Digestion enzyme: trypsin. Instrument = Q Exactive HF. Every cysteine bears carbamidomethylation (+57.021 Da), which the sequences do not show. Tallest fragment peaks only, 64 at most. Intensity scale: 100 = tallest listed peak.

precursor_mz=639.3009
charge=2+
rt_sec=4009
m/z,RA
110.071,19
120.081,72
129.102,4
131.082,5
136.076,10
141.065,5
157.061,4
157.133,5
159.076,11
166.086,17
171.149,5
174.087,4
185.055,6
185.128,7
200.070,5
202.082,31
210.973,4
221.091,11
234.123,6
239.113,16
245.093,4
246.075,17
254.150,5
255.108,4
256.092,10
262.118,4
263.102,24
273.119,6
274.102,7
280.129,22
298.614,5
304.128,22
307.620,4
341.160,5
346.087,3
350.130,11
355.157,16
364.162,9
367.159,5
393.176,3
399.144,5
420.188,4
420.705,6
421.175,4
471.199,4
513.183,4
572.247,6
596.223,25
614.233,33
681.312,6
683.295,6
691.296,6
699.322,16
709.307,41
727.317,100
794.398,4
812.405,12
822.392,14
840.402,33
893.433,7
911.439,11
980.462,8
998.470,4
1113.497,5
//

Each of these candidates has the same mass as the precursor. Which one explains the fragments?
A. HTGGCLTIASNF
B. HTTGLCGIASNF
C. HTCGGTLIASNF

C, which is HTCGGTLIASNF. b and y ions matched in the spectrum: 11 for A, 10 for B and 14 for C.

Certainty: 0.99
Peak labels: y1 at 166.086, y2 at 280.129, y3 at 367.159, b2 at 239.113, b3 at 399.144, b5 at 513.183, b6 at 614.233, b6^2+ at 307.620, b7 at 727.317, b7^2+ at 364.162, b8 at 840.402, b8^2+ at 420.705, b9 at 911.439, b10 at 998.470, y2-18 at 262.118, y2-17 at 263.102, y3-17 at 350.130, y4-18 at 420.188, y4-17 at 421.175, b6-18 at 596.223, b6-18^2+ at 298.614, b7-18 at 709.307, b7-18^2+ at 355.157, b8-18 at 822.392, b9-18 at 893.433, b10-18 at 980.462, a7 at 699.322, a8 at 812.405, int GT-28 at 131.082, int GT-18 at 141.065, int IA-28 at 157.133, int GT at 159.076, int SN-28 at 174.087, int IA at 185.128, int SN at 202.082, int ASN-18 at 255.108, int ASN at 273.119, imm(H) at 110.071, imm(F) at 120.081